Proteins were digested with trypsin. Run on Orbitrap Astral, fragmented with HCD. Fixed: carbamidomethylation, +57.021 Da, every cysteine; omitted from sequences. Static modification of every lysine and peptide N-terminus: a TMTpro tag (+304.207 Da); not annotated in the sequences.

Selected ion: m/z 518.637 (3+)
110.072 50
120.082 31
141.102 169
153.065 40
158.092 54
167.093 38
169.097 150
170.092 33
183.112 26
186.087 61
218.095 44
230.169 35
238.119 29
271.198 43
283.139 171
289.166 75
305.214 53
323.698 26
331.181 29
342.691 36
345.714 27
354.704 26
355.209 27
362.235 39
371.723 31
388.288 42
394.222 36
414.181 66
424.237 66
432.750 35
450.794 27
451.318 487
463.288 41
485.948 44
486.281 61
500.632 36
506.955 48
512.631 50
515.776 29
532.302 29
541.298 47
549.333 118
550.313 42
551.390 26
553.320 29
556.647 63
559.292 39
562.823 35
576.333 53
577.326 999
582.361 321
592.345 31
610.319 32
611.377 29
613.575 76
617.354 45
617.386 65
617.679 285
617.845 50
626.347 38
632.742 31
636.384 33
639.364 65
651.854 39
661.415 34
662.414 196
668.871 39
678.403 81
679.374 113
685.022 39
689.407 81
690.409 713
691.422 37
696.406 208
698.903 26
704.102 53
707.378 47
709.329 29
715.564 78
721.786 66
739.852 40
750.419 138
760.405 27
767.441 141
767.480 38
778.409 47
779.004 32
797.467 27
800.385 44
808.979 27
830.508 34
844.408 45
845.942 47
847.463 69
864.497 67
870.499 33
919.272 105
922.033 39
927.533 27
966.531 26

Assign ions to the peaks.
451.318 = y1, 582.361 = y2, 696.406 = y3, 767.441 = y4, 864.497 = y5, 432.750 = y5^2, 463.288 = b2, 577.326 = b3, 690.409 = b4, 679.374 = y3-NH3, 750.419 = y4-NH3, 847.463 = y5-NH3, 424.237 = y5-NH3^2, 549.333 = a3, 662.414 = a4, 512.631 = prec-H2O^3, 141.102 = int. PA-CO, 158.092 = int. AN-CO, 169.097 = int. PA, 186.087 = int. AN, 283.139 = int. PAN, 414.181 = int. PANM, 305.214 = cleaved tag

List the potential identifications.
  TGNLPANMK (confidence 0.99)

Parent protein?
Receptor-type tyrosine-protein phosphatase alpha (PTPRA, P18433), residues 552 to 560 (not unique: other genes encoding it, 1).